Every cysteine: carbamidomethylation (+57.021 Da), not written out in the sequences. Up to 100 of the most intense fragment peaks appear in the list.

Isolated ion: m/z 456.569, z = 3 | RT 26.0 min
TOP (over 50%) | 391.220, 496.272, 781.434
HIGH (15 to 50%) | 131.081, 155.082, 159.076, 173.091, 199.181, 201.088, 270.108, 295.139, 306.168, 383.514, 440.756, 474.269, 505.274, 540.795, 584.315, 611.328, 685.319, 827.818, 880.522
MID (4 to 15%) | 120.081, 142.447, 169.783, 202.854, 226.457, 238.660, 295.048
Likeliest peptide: EASAEVGLHDLAR - 99%
PTMs: none | Chemical formula: C57H94N18O21 | Matched intensity: 72% | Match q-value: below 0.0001 | Protein match: 4-hydroxy-3-methylbut-2-enyl diphosphate reductase (ispH, A0A0D8FRX4) | Observed mass: 1366.685 Da | Stretches of unproven order: E1-A2, G7-L8, D10-R13
Ion assignments: 474.269: y(4), 611.328: y(5), 306.168: y(5)++, 781.434: y(7), 391.220: y(7)++, 440.756: y(8)++, 505.274: y(9)++, 540.795: y(10)++, 584.315: y(11)++, 201.088: b(2), 496.272: y(9)-H2O++, 270.108: b(3)-H2O, 173.091: a(2), 131.081: int. AS-CO, 159.076: int. AS

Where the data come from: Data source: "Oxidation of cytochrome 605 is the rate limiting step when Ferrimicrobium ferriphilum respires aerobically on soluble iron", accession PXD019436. The sample analysed here came from Ferrimicrobium acidiphilum DSM 19497. Sample details: strain: DSM 19497; material: cells. Enzymatic digestion was performed using trypsin. The instrument was Orbitrap Fusion, and the fragmentation method was HCD.